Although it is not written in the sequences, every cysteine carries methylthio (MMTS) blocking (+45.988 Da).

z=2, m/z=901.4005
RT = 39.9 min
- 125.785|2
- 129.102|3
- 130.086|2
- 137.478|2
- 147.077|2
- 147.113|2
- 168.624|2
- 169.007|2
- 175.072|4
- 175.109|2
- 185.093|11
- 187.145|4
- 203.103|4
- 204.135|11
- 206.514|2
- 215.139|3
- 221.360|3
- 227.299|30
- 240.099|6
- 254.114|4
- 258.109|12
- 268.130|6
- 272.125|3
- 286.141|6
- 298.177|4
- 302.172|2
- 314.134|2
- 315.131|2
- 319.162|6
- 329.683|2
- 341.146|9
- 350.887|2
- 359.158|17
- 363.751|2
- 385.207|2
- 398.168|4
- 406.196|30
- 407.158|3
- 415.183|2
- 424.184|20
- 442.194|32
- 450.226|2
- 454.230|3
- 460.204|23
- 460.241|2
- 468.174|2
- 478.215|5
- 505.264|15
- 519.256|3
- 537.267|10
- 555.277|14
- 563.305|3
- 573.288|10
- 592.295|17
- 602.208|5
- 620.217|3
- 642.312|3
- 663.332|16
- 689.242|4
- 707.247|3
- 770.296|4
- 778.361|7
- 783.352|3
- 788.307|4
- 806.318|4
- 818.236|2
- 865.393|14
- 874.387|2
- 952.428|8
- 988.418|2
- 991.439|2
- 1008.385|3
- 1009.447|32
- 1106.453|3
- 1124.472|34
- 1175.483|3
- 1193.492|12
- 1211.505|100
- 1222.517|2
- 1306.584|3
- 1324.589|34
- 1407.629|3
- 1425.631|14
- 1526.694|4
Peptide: SSTTTISDGSSDASVSDGK
Confidence: 0.99
Elemental formula: C69H116N20O36; Theoretical neutral mass: 1800.7861 Da; Precursor error: +0.2 ppm; Backbone bonds with an ion: 17 of 18; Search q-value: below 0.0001
Peak labels: 1211.505 (y13+), 1324.589 (y14+), 1124.472 (y12+), 1009.447 (y11+), 406.196 (y4+), 460.204 (b5-H2O+), 592.295 (y6+), 359.158 (b4-H2O+), 663.332 (y7+), 505.264 (y5+), 865.393 (y9+), 1425.631 (y15+), 258.109 (b3-H2O+), 1193.492 (y13-H2O+), 185.093 (int TT-H2O), 204.135 (y2+), 573.288 (b6-H2O+), 952.428 (y10+), 778.361 (y8+), 319.162 (y3+), 478.215 (b5+), 1526.694 (y16+), 203.103 (int TT), 175.072 (b2+), 187.145 (int TI-CO), 1306.584 (y14-H2O+), 1407.629 (y15-H2O+), 1106.453 (y12-H2O+), 129.102 (y1-H2O+), 215.139 (int TI), 991.439 (y11-H2O+), 302.172 (int TIS), 147.113 (y1+), 175.109 (int TT-CO), 147.077 (a2+), 130.086 (y1-NH3+)

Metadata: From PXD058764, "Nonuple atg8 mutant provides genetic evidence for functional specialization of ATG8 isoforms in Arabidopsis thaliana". In terms of species, the sample is from Arabidopsis thaliana. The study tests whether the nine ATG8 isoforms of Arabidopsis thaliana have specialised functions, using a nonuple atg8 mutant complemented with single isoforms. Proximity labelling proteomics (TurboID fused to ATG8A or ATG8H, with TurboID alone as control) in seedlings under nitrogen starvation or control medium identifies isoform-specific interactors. The sample: strain: Col-0; material: seedlings, 7-day-old; extract: streptavidin pull-down of biotinylated proteins, on-bead trypsin digest. Protein cleavage by trypsin. The instrument in this experiment was Orbitrap Exploris 480; ions were fragmented by HCD.